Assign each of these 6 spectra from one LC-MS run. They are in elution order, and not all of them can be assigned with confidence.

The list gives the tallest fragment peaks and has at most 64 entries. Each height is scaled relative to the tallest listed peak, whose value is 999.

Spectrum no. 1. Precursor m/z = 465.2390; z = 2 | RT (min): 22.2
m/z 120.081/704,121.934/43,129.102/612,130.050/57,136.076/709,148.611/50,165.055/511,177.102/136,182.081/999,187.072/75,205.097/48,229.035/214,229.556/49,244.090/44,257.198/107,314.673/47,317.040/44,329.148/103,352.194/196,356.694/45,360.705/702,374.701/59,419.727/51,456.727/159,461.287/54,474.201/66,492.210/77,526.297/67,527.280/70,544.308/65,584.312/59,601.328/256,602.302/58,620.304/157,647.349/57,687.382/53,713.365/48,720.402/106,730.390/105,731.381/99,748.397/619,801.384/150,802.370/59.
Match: KKTGEGFY (confidence 95%)
Calculated monoisotopic mass: 928.4654 Da | Precursor error: -2.1 ppm | Bond coverage: 5 of 7
Ions assigned:
y1	182.081
y2	329.148
y7	801.384
b2	257.198
b5	544.308
b6	601.328
b7	748.397
b7^2	374.701
b5-H2O	526.297
b5-NH3	527.280
b6-NH3	584.312
b7-H2O	730.390
b7-NH3	731.381
a7	720.402
precursor-NH3^2	456.727
internal GF-CO	177.102
internal GE	187.072
internal GF	205.097
internal GEG	244.090
immonium F	120.081
immonium Y	136.076

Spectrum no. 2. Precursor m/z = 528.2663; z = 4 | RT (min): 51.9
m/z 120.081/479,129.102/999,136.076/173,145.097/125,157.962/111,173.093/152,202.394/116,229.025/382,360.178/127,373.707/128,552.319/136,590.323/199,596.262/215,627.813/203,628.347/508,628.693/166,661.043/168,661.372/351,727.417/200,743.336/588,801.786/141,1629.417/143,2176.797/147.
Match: KKTVQGPPTSDDIFEREY (confidence 60%); alternatively other (confidence 40%)
Ions assigned:
y4	596.262
y5	743.336
b2^2	129.102
b12^2	627.813
immonium F	120.081
immonium Y	136.076

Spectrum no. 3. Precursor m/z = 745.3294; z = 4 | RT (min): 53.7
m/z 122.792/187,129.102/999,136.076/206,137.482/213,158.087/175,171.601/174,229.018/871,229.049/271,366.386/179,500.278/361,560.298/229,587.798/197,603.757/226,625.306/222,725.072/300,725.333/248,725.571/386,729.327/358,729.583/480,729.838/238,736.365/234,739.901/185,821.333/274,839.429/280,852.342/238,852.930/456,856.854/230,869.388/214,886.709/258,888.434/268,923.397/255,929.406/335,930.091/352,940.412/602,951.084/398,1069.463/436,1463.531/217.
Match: KEIRTQYEAM(ox)ASSNM(ox)HEAEEWYRS (confidence 90%)
Calculated monoisotopic mass: 2977.2971 Da | Precursor error: -2.9 ppm | Bond coverage: 7 of 23
Ions assigned:
y6	869.388
y7	940.412
y8	1069.463
y9^2	603.757
y13^2	821.333
y14^2	856.854
b9^2	560.298
y6-NH3	852.342
y7-NH3	923.397
b10-NH3^2	625.306
immonium Y	136.076

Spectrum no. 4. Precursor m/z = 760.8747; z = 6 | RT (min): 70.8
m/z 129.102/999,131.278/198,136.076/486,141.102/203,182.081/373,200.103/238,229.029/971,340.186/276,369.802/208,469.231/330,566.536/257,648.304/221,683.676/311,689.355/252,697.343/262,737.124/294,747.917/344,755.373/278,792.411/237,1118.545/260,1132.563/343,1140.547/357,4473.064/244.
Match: unassigned

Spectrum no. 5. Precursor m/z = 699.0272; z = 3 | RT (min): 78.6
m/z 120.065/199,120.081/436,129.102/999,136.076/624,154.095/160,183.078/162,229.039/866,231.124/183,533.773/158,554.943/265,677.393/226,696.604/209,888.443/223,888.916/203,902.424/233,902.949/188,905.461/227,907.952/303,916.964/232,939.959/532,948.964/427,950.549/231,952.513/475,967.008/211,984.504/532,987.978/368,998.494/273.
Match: no peptide assigned

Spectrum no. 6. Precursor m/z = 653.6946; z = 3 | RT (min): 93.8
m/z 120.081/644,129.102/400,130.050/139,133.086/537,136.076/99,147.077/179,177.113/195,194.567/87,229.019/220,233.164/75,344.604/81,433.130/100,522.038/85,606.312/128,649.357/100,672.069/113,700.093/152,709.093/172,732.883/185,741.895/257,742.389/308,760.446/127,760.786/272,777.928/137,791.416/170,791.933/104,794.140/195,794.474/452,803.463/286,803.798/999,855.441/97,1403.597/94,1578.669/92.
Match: unassigned

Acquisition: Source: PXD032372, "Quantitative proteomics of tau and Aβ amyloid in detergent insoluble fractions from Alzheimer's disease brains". Origin (species): Homo sapiens. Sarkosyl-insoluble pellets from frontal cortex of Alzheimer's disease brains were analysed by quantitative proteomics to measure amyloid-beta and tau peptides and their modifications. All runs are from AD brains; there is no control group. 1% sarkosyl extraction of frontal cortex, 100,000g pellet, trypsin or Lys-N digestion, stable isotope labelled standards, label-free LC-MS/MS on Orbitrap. Sample conditions: material: frontal cortex; clinical group: Alzheimer's disease. The sample was digested using Lys-N. These are HCD spectra acquired on Orbitrap Eclipse.